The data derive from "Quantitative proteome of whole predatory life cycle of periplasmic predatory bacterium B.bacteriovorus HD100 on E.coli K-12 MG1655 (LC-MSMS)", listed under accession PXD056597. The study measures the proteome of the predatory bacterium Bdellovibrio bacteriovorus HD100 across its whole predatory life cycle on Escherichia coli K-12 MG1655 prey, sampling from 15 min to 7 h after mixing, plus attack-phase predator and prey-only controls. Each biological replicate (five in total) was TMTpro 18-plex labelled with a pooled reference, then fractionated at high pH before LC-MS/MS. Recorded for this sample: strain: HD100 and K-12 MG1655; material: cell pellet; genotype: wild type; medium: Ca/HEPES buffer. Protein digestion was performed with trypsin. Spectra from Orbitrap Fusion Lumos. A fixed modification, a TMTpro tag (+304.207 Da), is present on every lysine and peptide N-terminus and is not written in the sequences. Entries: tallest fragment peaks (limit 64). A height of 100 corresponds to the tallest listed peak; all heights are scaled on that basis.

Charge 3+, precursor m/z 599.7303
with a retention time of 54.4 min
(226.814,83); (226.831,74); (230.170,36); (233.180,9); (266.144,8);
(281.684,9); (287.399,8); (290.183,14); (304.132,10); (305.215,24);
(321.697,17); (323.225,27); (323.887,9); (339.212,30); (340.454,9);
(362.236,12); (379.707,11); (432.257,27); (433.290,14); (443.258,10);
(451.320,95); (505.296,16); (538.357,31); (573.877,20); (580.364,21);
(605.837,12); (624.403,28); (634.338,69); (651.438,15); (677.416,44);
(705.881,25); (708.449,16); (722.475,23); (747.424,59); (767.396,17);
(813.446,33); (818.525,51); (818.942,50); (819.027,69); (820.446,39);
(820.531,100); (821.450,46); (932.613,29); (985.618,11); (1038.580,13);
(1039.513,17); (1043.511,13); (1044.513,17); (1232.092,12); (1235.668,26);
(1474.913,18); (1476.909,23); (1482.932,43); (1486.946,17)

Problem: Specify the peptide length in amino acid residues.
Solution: The peptide is 9 residues long.

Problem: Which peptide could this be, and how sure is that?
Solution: GKAPLATVK
Confidence: 0.99

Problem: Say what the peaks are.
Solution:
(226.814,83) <none>; (226.831,74) <none>; (230.170,36) <none>; (233.180,9) <none>; (266.144,8) <none>;
(281.684,9) <none>; (287.399,8) <none>; (290.183,14) <none>; (304.132,10) <none>; (305.215,24) <tag ion>;
(321.697,17) <none>; (323.225,27) <none>; (323.887,9) <none>; (339.212,30) <none>; (340.454,9) <none>;
(362.236,12) <b(1)>; (379.707,11) <none>; (432.257,27) <none>; (433.290,14) <b(3)^2>; (443.258,10) <none>;
(451.320,95) <y(1)>; (505.296,16) <none>; (538.357,31) <b(5)^2>; (573.877,20) <b(6)^2>; (580.364,21) <none>;
(605.837,12) <none>; (624.403,28) <b(7)^2>; (634.338,69) <none>; (651.438,15) <y(3)>; (677.416,44) <none>;
(705.881,25) <none>; (708.449,16) <none>; (722.475,23) <y(4)>; (747.424,59) <none>; (767.396,17) <none>;
(813.446,33) <none>; (818.525,51) <y(5)-NH3>; (818.942,50) <none>; (819.027,69) <none>; (820.446,39) <none>;
(820.531,100) <none>; (821.450,46) <none>; (932.613,29) <y(6)>; (985.618,11) <none>; (1038.580,13) <none>;
(1039.513,17) <none>; (1043.511,13) <none>; (1044.513,17) <none>; (1232.092,12) <none>; (1235.668,26) <none>;
(1474.913,18) <none>; (1476.909,23) <none>; (1482.932,43) <none>; (1486.946,17) <none>

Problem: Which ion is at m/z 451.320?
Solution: Ion: y(1). m/z: 451.320. Corresponds to the last residue (K), charge 1+.

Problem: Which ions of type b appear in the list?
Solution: b1, b3, b5, b6 and b7.

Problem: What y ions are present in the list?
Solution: y1, y3, y4 and y6.